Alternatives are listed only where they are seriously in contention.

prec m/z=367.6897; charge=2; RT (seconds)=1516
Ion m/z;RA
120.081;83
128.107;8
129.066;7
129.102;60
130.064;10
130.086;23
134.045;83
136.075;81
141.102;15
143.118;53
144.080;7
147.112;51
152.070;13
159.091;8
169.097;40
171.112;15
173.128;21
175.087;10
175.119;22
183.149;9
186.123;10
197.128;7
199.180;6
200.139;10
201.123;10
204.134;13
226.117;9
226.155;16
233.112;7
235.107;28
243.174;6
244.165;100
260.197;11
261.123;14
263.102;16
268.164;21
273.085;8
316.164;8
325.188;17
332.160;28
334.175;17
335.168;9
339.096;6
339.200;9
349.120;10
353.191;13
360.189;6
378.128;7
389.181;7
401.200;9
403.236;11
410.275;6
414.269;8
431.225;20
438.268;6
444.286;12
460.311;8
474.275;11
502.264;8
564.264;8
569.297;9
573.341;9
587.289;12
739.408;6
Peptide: GIYPAVD (90%)
Formula: C34H51N7O11
Calculated monoisotopic mass: 733.3647 Da
Precursor mass error: +0.3 ppm
Matched intensity: 30%
Backbone bonds with an ion: 5 of 6
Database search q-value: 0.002
Neutral mass: 733.365 Da
Specificity: one end was not made by the enzyme
Order not shown by the fragments: G1-I2
Peak labels: y1 (134.045); imm Y (136.075); a2 (143.118); YPA internal (332.160); PAV internal (268.164); b4 (431.225); b3 (334.175); b2 (171.112); y4 (401.200); b3-H2O (316.164); y5 (564.264); b5 (502.264); y2 (233.112)

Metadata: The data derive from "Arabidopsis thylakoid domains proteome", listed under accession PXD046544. Organism: Arabidopsis thaliana. Sample conditions: strain: Col-0; genotype: wild type; material: thylakoid stroma lamellae fraction. The digestion used trypsin. These are HCD spectra acquired on Q Exactive.